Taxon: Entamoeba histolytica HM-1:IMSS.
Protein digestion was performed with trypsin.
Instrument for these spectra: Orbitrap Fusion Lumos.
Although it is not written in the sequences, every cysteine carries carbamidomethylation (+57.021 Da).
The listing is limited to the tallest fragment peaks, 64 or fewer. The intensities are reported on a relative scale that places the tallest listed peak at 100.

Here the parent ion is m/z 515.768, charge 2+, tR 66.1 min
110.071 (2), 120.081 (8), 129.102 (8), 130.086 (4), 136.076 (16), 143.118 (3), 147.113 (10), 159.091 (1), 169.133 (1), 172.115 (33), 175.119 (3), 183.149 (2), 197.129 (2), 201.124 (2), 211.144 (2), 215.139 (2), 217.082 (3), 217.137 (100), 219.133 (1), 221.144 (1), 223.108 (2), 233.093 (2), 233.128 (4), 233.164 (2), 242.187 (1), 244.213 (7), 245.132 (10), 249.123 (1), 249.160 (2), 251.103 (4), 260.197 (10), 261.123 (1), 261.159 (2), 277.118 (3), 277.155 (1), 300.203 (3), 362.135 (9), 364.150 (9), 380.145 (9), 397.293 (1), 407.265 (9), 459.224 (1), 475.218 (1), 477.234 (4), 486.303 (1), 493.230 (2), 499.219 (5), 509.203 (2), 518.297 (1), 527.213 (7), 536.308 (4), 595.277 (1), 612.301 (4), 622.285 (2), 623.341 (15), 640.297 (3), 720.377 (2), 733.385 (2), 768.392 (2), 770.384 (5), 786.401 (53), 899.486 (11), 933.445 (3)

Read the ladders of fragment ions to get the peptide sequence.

Since the precursor at m/z 515.768 has charge 2+, its neutral mass is 1029.521 Da.

y ladder, read from the C-terminal end, beginning with water plus a proton (19.018):
y1 147.113: +128.095 = K
y2 260.197: +113.084 = L/I
y3 407.265: +147.068 = F
y4 536.308: +129.043 = E
y5 623.341: +87.033 = S
y6 786.401: +163.060 = Y
y7 899.486: +113.085 = L/I
Between the last y ion and the whole peptide (MH+): 131.04 = M

For the matched peptide, MIYSEFLK, the calculated mass is 1029.521 Da. Telling L from I takes more than these masses.

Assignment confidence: 0.99
Fragment assignments: 120.081 F immonium, 129.102 y1-H2O, 130.086 y1-NH3, 136.076 Y immonium, 147.113 y1, 217.082 internal-SE, 217.137 a2, 223.108 internal-YS-CO, 233.093 internal-YS-H2O, 233.164 internal-FL-CO, 242.187 y2-H2O, 245.132 b2, 249.123 internal-EF-CO, 249.160 internal-IY-CO, 251.103 internal-YS, 260.197 y2, 261.159 internal-FL, 277.118 internal-EF, 277.155 internal-IY, 362.135 internal-YSE-H2O, 364.150 internal-SEF, 380.145 internal-YSE, 407.265 y3, 477.234 internal-SEFL, 493.230 internal-IYSE, 518.297 y4-H2O, 527.213 internal-YSEF, 536.308 y4, 623.341 y5, 768.392 y6-H2O, 786.401 y6, 899.486 y7